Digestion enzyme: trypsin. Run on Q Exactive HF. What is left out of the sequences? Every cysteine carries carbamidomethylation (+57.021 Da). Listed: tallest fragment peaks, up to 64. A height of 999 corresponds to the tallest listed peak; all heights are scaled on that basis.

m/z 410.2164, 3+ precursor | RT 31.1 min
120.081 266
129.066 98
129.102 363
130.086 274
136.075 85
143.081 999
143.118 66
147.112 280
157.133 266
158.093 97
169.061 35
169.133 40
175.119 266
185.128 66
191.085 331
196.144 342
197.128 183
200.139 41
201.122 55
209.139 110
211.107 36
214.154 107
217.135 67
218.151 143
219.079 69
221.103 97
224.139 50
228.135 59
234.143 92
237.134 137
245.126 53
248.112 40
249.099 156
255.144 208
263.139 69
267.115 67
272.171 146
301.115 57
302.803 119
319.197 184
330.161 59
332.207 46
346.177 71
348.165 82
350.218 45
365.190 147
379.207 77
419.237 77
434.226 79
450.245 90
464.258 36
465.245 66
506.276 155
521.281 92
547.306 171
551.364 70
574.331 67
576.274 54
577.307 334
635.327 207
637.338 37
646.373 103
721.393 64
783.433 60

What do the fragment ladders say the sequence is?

Neutral precursor mass: 1227.627 Da, from m/z 410.2164 at charge 3+.

y series | from C-terminus | start H2O + H+ (19.018):
y1 147.112: +128.094 = K
y2 218.151: +71.039 = A
y3 319.197: +101.046 = T
y4 434.226: +115.029 = D
y5 547.306: +113.080 = L/I
y6 646.373: +99.067 = V
y7 783.433: +137.060 = H
From the last y ion to the intact peptide (MH+): 445.20 = a gap, left open

What the steps support is {445.20}HVLDTAK; they leave the rest open. L is written for L/I.

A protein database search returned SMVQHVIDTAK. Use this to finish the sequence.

SMVQ accounts for the 445.20 gap (calc. 445.200).
Peptide mass: 1227.628 Da (calculated).

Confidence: 0.99
Explained peaks:
* 129.102 = y1-H2O
* 191.085 = a2
* 147.112 = y1
* 130.086 = y1-NH3
* 319.197 = y3
* 547.306 = y5
* 365.190 = int. VQH
* 218.151 = y2
* 646.373 = y6
* 434.226 = y4
* 219.079 = b2
* 465.245 = int. HVID
* 783.433 = y7
* 201.122 = y2-NH3
* 350.218 = int. HVI
* 200.139 = y2-H2O
* 464.258 = int. VQHV